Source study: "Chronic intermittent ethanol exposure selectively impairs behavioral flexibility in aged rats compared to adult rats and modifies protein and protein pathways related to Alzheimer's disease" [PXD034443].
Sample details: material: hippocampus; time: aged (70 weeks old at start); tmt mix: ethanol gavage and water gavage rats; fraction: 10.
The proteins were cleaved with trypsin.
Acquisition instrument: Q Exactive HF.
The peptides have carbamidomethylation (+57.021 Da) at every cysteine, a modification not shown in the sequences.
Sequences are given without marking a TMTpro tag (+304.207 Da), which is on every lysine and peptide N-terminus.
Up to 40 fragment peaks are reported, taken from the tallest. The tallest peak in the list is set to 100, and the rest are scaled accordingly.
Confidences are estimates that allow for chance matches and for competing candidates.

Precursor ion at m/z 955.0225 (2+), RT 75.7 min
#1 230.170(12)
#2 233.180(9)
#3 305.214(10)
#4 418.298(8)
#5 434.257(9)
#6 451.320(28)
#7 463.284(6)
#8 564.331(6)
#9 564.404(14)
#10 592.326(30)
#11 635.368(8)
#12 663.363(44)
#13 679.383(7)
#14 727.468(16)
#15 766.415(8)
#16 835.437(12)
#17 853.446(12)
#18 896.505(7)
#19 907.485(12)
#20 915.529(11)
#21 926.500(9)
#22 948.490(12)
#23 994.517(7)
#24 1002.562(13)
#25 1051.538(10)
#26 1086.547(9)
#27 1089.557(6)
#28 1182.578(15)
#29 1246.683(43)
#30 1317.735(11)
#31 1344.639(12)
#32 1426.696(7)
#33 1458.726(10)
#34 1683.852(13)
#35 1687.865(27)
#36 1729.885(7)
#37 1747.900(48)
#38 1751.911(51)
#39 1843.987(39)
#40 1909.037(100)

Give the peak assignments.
{"305.214": "whole tag", "451.320": "y1+", "463.284": "b2+", "564.331": "a3+", "564.404": "y2+", "592.326": "b3+", "635.368": "a4+", "663.363": "b4+", "727.468": "y3+", "907.485": "b6+", "915.529": "y5+", "994.517": "b7+", "1002.562": "y6+", "1051.538": "b8+", "1182.578": "b9+", "1246.683": "y8+", "1458.726": "b11+", "1909.037": "precursor+"}

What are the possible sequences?
1. GTEAPFSGMYLK	secure, 99%

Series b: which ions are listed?
b2, b3, b4, b6, b7, b8, b9 and b11.